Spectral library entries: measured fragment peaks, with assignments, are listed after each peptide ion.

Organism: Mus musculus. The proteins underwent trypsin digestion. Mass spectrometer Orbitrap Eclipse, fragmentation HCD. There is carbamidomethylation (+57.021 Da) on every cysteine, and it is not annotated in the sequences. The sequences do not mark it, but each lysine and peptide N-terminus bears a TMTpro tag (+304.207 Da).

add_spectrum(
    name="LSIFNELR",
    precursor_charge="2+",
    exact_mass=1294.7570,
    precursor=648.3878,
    mass=[120.081,175.119,181.604,230.170,288.203,305.215,390.304,404.283,418.299,451.320,505.331,517.368,518.371,551.392,618.416,631.455,744.540,745.543,765.484,845.612,878.475,879.527,892.652,1008.571,1066.603,1117.606,1122.622,1123.624,1134.631,1134.790,1135.630,1135.790,1137.641,1137.801,1138.642,1138.800,1139.646,1139.804,1140.649,1140.807],
    int=[10,28,13,15,45,15,10,21,18,20,17,12,17,10,27,13,12,14,19,11,24,16,11,30,15,11,10,11,54,17,91,21,35,12,60,18,79,22,100,23],
    ann=["immonium F","y1","","","y2","whole tag","a1","","b1","","b2","","","","b3","","","","b4","","y7","b5","","b6","","","","","","","","","","","","","","","",""]
)
How sure: 99%

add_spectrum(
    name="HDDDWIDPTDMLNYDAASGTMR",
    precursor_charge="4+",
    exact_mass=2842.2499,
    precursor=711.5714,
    mass=[136.076,159.092,175.119,181.602,250.119,278.114,279.098,296.125,314.135,336.668,394.181,411.151,429.162,442.273,445.175,464.228,473.223,487.221,529.765,543.763,551.261,557.301,592.271,601.276,622.298,672.328,693.335,748.834,757.840,787.354,808.362,945.438,971.425,973.433,1058.522,1068.442,1085.468,1086.516,1198.551,1201.544],
    int=[34,32,14,8,9,7,7,28,60,10,58,13,31,13,9,20,56,64,9,16,49,9,7,100,48,10,79,9,63,76,80,10,41,44,8,12,45,41,9,86],
    ann=["immonium Y","immonium W","y1","","internal NY-CO","internal NY","internal YD","internal DPT-H2O","internal DPT","b3^2+","b4^2+","","internal DPTD","b1","internal PTDM","y4","","b5^2+","","b6^2+","y5","b2","b7-H2O^2+","b7^2+","y6","b3","y7","b10-H2O^2+","b10^2+","b4","y8","a5","y9","b5","a6","y10-NH3","y10","b6","y11","b7"]
)
How sure: 99%

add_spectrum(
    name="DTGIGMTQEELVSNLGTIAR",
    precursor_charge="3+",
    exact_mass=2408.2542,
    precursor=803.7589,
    mass=[110.071,120.081,136.076,175.119,181.600,181.607,230.114,230.171,233.180,305.214,359.156,418.299,420.241,433.273,451.321,452.284,517.310,578.311,619.307,691.396,744.437,748.416,772.396,792.426,831.470,858.935,867.455,879.457,930.537,931.539,980.505,981.507,1009.524,1043.624,1125.572,1126.075,1127.578,1172.658,1174.668,1366.644],
    int=[7,8,12,9,100,32,10,21,9,13,9,8,9,8,25,8,16,31,11,23,9,46,20,9,37,7,9,27,20,26,12,12,8,11,12,25,13,8,8,9],
    ann=["","","","y1","","","","","","whole tag","internal TQE","","b1","","","","y5","b3","","b4","y7","b5","","","y8","","","b6","y9","","b7","b7 M+1","","y10","","","","y11","","b10"]
)
How sure: 99%

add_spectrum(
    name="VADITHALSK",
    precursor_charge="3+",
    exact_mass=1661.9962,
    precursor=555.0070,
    mass=[110.071,120.081,181.604,230.170,305.215,404.283,430.270,451.320,457.275,462.268,471.273,506.791,533.651,538.352,579.379,581.362,590.347,606.343,651.436,703.431,705.410,711.331,722.474,744.426,751.418,751.920,753.424,753.927,754.429,760.452,786.468,804.479,824.415,833.469,859.532,971.483,1340.693,1342.690,1350.722,1352.728],
    int=[75,23,11,12,13,13,17,46,13,24,52,41,11,80,11,9,81,13,79,44,12,15,69,11,18,20,14,19,20,17,43,100,17,9,12,9,10,14,10,10],
    ann=["immonium H","","","","whole tag","b1","y5^2+","y1","","b6-H2O^2+","b6^2+","b7^2+","","y2","","","b3","","y3","b4","","","y4","","","","","","","","b5-H2O","b5","","","y5","","","","",""]
)
How sure: 99%

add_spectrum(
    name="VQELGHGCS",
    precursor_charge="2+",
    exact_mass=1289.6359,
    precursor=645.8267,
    mass=[110.071,167.093,195.088,218.060,246.099,252.109,266.081,305.215,355.118,376.288,404.283,442.151,460.161,470.781,482.145,484.778,499.292,504.284,513.289,517.183,521.802,532.342,570.302,579.307,593.304,613.857,630.267,633.389,636.820,661.384,746.473,774.468,831.490,870.340,940.553,968.547,1129.506,1130.506,1133.516,1135.526],
    int=[60,15,23,7,3,7,5,6,3,9,26,3,21,24,16,17,5,3,24,11,5,19,3,15,8,3,6,11,10,59,9,36,100,4,3,3,4,7,4,5],
    ann=["immonium H","internal GH-CO","internal GH","internal GC","","internal GHG","y2","whole tag","internal HGC","a1","b1","y4-H2O","y4","","","b6^2+","","b7-H2O^2+","b7^2+","y5","","b2","","","b8^2+","","y6","a3","precursor-H2O^2+","b3","a4","b4","b5","y8-NH3","a6","b6","","","",""]
)
How sure: 99%